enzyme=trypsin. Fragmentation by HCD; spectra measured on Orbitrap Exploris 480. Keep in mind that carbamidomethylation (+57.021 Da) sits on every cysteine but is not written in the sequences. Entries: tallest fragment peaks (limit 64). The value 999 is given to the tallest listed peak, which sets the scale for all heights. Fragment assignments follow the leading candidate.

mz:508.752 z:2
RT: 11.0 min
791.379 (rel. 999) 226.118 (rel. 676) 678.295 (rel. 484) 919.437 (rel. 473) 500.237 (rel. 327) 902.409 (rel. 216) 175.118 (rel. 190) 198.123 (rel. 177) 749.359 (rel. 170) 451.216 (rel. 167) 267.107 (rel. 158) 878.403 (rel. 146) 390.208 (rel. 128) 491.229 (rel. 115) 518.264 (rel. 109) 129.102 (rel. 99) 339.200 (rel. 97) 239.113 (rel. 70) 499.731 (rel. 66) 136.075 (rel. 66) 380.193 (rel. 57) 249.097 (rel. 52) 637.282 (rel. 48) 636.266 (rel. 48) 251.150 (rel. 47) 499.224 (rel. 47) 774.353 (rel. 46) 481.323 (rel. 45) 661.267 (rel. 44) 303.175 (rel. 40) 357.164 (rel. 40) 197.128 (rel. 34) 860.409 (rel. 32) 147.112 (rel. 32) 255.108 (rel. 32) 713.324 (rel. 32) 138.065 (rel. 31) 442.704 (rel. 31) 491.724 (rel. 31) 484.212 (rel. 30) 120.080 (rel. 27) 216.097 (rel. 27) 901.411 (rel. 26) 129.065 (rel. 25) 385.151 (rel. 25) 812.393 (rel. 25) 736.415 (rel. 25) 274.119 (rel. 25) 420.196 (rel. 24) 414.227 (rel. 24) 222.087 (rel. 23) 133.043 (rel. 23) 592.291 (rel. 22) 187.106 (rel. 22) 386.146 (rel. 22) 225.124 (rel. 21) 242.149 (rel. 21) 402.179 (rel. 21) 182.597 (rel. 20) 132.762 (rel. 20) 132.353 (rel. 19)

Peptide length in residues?
Its length is 8 residues.

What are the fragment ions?
175.118 y1 +R, 303.175 y2 +Q, 390.208 y3 +S, 518.264 y4 +Q, 678.295 y5 +C, 791.379 y6 +L, 919.437 y7 +Q, 226.118 b2 +PQ, 339.200 b3 +L, 661.267 y5-NH3, 774.353 y6-NH3, 902.409 y7-NH3, 451.216 y7-H2O²⁺, 198.123 a2, 500.237 parent-NH3²⁺, 216.097 int. QS, 242.149 int. QL, 274.119 int. LC, 402.179 int. QLC, 133.043 immonium C(cam)

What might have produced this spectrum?
PQLCQSQR
Reliability: very high

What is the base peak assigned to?
Assignment for m/z 791.379: y6, i.e. the last 6 residues (LCQSQR), charge 1+.

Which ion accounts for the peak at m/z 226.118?
The ion b2 accounts for m/z 226.118: the first 2 residues (PQ), charge 1+.

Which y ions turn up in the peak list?
y1, y2, y3, y4, y5, y6 and y7.

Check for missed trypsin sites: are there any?
No missed cleavages.